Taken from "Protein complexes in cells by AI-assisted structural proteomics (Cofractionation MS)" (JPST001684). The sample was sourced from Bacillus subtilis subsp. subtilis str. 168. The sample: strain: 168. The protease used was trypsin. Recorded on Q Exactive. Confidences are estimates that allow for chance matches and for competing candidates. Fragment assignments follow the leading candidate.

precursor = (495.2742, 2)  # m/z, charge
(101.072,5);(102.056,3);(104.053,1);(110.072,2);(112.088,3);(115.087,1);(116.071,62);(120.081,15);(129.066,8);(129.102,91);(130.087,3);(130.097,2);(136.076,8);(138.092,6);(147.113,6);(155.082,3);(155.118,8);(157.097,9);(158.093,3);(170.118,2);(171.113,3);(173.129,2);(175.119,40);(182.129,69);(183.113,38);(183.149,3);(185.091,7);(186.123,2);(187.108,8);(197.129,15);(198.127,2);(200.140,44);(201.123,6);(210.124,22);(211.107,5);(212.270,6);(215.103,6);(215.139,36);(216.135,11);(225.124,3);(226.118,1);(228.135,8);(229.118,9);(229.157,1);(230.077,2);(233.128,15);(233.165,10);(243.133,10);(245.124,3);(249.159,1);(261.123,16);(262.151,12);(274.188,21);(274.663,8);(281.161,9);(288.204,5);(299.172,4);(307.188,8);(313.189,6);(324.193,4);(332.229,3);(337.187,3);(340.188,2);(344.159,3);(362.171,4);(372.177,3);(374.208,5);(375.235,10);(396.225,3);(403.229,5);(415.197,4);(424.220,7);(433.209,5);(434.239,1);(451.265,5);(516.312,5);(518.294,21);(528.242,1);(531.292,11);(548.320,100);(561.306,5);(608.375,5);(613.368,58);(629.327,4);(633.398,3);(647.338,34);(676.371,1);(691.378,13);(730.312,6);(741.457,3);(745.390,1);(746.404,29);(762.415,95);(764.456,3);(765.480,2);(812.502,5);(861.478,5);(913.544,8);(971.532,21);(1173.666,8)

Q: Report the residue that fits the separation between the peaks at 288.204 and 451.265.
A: Subtraction gives 163.061, which matches the residue mass of tyrosine (Y) (163.063).

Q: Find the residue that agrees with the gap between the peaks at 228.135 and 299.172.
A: A difference of 71.037 is observed; it matches alanine (A), residue mass 71.037.

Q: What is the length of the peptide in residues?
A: A total of 8 residues.

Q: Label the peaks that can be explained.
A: 175.119 y1 | 288.204 y2 | 451.265 y3 | 548.320 y4 | 274.663 y4^2+ | 691.378 y5 | 762.415 y6 | 861.478 y7 | 228.135 b2 | 299.172 b3 | 158.093 y1-17 | 434.239 y3-17 | 531.292 y4-17 | 337.187 y5-18^2+ | 745.390 y6-17 | 210.124 b2-18 | 211.107 b2-17 | 281.161 b3-18 | 424.220 b4-18 | 101.072 a1 | 200.140 a2 | 374.208 int. PYI | 112.088 immonium R-17 | 136.076 immonium Y

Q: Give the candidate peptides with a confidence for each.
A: QVAE[Methyl]PYIR (0.90)

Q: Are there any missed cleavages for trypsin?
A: It has none.

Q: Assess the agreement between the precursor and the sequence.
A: m/z calculated: 495.2744. Resulting error: -0.3 ppm.

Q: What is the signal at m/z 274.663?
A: Peak m/z 274.663 -> y4^2+: the last 4 residues (PYIR), charge 2+.

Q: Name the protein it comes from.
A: Uridylate kinase (pyrH, O31749), residues 109 to 116.